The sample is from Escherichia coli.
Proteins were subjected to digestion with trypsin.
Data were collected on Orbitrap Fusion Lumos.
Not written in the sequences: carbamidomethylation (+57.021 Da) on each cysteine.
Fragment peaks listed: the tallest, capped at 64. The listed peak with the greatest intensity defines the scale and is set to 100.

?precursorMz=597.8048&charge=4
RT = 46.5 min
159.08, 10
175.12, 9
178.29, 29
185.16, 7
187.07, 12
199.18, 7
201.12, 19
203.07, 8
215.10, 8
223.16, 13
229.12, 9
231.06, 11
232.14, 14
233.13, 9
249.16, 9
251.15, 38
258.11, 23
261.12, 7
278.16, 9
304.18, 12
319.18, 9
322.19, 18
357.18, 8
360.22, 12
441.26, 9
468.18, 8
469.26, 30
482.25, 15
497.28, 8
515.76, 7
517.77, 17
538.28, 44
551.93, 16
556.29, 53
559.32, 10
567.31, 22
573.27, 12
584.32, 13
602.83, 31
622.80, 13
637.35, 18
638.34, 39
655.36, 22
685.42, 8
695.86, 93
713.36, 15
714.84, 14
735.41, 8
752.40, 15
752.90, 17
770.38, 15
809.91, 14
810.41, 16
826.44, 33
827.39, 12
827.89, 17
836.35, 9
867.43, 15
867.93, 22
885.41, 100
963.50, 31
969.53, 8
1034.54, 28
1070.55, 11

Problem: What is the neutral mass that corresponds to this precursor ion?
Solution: With 1.00728 as the proton mass, (m/z − 1.00728) × 4 = 2387.190 Da.

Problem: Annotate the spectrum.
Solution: y3 (360.22), y4 (497.28), y5 (584.32), y6 (713.36), y7 (826.44), y8 (963.50), y8++ (482.25), y9 (1034.54), y9++ (517.77), y10++ (567.31), y11++ (602.83), y12++ (638.34), y13++ (695.86), y14++ (752.40), y15++ (809.91), y16++ (867.43), b2 (251.15), b3 (322.19), b4 (469.26), b5 (556.29), b6 (655.36), b7 (770.38), b8 (885.41), b3-H2O (304.18), b5-H2O (538.28), b6-H2O (637.35), b6-H2O++ (319.18), a2 (223.16), a4 (441.26), internal-DA-CO (159.08), internal-DA (187.07), internal-DI-CO (201.12), internal-DD-CO (203.07), internal-VD (215.10), internal-DI (229.12), internal-DD (231.06), internal-DAA (258.11), internal-DAAV (357.18), internal-ESHN (468.18), y14++ 13C (752.90), y15++ 13C (810.41), y16++ 13C (867.93)

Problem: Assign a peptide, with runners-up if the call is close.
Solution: HLAFSVDDIDAAVAHLESHNVK
Confidence: confident
Next best: nothing close

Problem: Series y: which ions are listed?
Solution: y3, y4, y5, y6, y7, y8, y9, y10, y11, y12, y13, y14, y15 and y16.

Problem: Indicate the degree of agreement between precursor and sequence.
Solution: By calculation the m/z is 597.8040, which means an error of +1.3 ppm.

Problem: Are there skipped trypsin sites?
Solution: No missed sites.

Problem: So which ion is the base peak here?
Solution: The m/z 885.41 peak is b8, meaning the first 8 residues (HLAFSVDD), charge 1+.